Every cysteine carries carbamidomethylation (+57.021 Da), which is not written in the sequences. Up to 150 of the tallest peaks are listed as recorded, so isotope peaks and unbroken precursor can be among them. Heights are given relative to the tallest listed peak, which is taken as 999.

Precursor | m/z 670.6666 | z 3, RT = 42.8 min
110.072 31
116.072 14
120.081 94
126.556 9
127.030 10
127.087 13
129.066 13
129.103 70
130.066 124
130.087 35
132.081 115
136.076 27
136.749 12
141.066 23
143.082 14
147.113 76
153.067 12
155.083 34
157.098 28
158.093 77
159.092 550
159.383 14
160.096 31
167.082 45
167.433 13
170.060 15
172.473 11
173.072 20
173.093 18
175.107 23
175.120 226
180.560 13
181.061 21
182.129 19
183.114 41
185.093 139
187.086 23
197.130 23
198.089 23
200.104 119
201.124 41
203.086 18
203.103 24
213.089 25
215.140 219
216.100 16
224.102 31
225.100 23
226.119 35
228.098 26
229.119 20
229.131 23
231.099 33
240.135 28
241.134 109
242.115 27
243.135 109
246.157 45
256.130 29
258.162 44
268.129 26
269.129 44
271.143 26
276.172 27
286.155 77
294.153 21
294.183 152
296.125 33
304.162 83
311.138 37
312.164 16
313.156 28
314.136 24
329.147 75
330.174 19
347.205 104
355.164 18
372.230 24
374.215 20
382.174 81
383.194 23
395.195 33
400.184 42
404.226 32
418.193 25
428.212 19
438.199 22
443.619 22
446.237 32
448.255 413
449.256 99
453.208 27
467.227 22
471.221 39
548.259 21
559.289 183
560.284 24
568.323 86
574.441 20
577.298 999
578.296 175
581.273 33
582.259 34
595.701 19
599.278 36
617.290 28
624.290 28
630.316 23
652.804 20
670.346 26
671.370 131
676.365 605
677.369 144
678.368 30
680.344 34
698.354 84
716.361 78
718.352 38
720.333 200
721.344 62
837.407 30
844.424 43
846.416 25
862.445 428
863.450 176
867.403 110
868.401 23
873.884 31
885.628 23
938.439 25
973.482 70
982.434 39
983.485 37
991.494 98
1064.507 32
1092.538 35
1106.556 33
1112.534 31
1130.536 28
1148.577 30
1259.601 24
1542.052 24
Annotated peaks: int AA (143.082), int TA-H2O (155.083), y1-NH3+ (158.093), Imm-W (159.092), Imm-W M+1 (160.096), int TA (173.093), int TT-CO (175.107), y1+ (175.120), int VT-H2O (183.114), int TT-H2O (185.093), int AQ (200.104), int VT (201.124), int TT (203.103), int TE-H2O (213.089), b3-H2O+ (228.098), int VE (229.119), y2-NH3+ (229.131), int TE (231.099), y2+ (246.157), int WV-CO (258.162), int AAQ (271.143), int WV (286.155), b4-H2O+ (329.147), y3+ (347.205), b5-H2O+ (400.184), b5+ (418.193), y4+ (448.255), y4+ M+1 (449.256), b6-H2O+ (471.221), y5-H2O+ (559.289), y5+ (577.298), y5+ M+1 (578.296), b7-H2O+ (599.278), b7+ (617.290), y6+ (676.365), y6+ M+1 (677.369), y6+ M+2 (678.368), b8-H2O+ (698.354), b8+ (716.361), y7+ (862.445), y7+ M+1 (863.450), y8-H2O+ (973.482), y8+ (991.494), y9+ (1092.538), b12-H2O+ (1130.536)
Top hit: SGTTAAQVTTTEWVETTAR
Confidence: 99%
Modifications: none
Theoretical neutral mass: 2008.9702 Da
Mass error: +3.9 ppm
Cleavages seen: 12 of 18
Observed mass: 2008.978 Da
Order taken from the database: S1-A5, A6-Q7

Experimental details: Sample species: Homo sapiens. For these spectra the fragmentation method was HCD.